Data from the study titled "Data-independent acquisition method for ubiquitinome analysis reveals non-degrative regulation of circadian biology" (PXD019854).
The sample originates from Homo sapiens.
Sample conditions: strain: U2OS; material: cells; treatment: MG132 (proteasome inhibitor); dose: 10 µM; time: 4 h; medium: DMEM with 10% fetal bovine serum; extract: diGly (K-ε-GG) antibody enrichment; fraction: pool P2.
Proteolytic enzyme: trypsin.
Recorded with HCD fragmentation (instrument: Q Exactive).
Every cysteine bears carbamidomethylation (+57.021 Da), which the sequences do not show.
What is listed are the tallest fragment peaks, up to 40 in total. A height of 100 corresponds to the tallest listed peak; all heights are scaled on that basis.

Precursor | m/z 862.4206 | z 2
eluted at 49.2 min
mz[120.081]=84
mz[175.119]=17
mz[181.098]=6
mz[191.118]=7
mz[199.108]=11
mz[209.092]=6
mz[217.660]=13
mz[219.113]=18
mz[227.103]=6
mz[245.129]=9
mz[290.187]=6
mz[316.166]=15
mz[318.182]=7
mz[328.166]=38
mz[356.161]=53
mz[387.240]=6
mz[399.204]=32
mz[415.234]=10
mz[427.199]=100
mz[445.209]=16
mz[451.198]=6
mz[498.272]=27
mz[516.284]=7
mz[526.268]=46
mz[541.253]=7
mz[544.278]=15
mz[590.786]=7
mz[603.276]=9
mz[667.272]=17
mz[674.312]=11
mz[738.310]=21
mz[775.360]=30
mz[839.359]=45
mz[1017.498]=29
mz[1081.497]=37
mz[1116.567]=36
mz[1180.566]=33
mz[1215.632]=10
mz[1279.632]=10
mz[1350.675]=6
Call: EPFAVVK(gg)TASEM(ox)ER
Probability correct: 99%
Modifications: a diglycine remnant of ubiquitin on K7 and oxidation on M12
Precursor error: +1.1 ppm
Bonds covered: 10 of 13
Source protein: Activating molecule in BECN1-regulated autophagy protein 1 (AMBRA1, Q9C0C7)
Species: Homo sapiens
Measured neutral mass: 1722.827 Da
Stretches of unproven order: E1-P2, S10-E11, M12-E13
Peak identities:
mz[120.081]=84 = Imm-F
mz[175.119]=17 = y_1
mz[181.098]=6 = unknown
mz[191.118]=7 = internal FA-CO
mz[199.108]=11 = a_2
mz[209.092]=6 = b_2-H2O
mz[217.660]=13 = unknown
mz[219.113]=18 = internal FA
mz[227.103]=6 = b_2
mz[245.129]=9 = internal PF
mz[290.187]=6 = unknown
mz[316.166]=15 = internal PFA
mz[318.182]=7 = internal FAV
mz[328.166]=38 = unknown
mz[356.161]=53 = b_3-H2O
mz[387.240]=6 = unknown
mz[399.204]=32 = unknown
mz[415.234]=10 = internal K(gg)TA
mz[427.199]=100 = b_4-H2O
mz[445.209]=16 = b_4
mz[451.198]=6 = y_3
mz[498.272]=27 = unknown
mz[516.284]=7 = a_5
mz[526.268]=46 = b_5-H2O
mz[541.253]=7 = y_8++
mz[544.278]=15 = b_5
mz[590.786]=7 = y_9++
mz[603.276]=9 = y_5-CH4SO
mz[667.272]=17 = y_5
mz[674.312]=11 = y_6-CH4SO
mz[738.310]=21 = y_6
mz[775.360]=30 = b_13++
mz[839.359]=45 = y_7
mz[1017.498]=29 = y_8-CH4SO
mz[1081.497]=37 = y_8
mz[1116.567]=36 = y_9-CH4SO
mz[1180.566]=33 = y_9
mz[1215.632]=10 = y_10-CH4SO
mz[1279.632]=10 = y_10
mz[1350.675]=6 = y_11